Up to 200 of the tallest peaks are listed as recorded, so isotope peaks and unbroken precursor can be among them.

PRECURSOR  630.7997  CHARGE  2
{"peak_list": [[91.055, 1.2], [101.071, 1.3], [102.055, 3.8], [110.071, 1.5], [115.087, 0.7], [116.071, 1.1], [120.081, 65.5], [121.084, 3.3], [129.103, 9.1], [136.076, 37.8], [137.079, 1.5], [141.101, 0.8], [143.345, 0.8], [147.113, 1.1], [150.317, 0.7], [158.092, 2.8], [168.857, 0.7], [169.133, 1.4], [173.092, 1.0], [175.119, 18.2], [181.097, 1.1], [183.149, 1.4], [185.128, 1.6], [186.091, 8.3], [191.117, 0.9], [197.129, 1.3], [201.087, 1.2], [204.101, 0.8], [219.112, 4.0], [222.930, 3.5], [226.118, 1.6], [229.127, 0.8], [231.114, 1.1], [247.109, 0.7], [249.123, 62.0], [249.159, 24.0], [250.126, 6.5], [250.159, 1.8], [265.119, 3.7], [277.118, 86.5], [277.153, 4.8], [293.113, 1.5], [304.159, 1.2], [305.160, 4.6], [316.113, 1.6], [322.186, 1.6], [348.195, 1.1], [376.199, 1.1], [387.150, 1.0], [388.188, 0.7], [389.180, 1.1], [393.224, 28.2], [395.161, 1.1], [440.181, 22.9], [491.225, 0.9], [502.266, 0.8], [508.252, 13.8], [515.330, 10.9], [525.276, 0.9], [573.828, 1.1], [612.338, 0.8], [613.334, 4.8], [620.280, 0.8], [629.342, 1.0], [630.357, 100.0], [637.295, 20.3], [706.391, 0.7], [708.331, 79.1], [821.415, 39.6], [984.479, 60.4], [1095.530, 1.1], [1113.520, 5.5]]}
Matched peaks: 277.118 -> b2, 708.331 -> y6, 120.081 -> immonium F, 249.123 -> a2, 984.479 -> y8, 821.415 -> y7, 136.076 -> immonium Y, 393.224 -> y3, 249.159 -> int YI-CO, 440.181 -> b3, 637.295 -> y5, 175.119 -> y1, 508.252 -> y4, 250.126 -> a2+i, 1113.520 -> y9, 277.153 -> int YI, 305.160 -> y2-NH3, 219.112 -> int AF, 102.055 -> immonium E, 265.119 -> int EY-CO, 121.084 -> immonium F+i, 158.092 -> y1-NH3, 316.113 -> int AED, 185.128 -> int IA, 322.186 -> y2, 293.113 -> int EY, 137.079 -> immonium Y+i, 201.087 -> int AE, 348.195 -> int YIA, 376.199 -> y3-NH3, 387.150 -> int AEDA, 173.092 -> int AE-CO, 191.117 -> int AF-CO, 491.225 -> y4-NH3
Sequence: FEYIAEDAFR (99%)
PTMs: none; Theoretical neutral mass: 1259.5823 Da; Error: +2.1 ppm; Order taken from the database: none

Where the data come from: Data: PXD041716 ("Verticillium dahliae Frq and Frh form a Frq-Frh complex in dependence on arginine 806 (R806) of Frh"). In terms of species, the sample is from Verticillium dahliae JR2. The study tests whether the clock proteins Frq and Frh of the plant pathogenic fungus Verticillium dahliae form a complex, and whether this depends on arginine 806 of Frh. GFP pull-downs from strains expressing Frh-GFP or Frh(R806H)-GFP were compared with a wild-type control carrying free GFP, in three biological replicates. Experimental condition: strain: JR2; material: mycelium; medium: simulated xylem medium; time: 2 days; extract: GFP pull-down eluate. Protease used: trypsin. These spectra were measured on Q Exactive HF. Peaks come from MaxQuant's processed lists, in which most multiply charged fragments are given as 1+.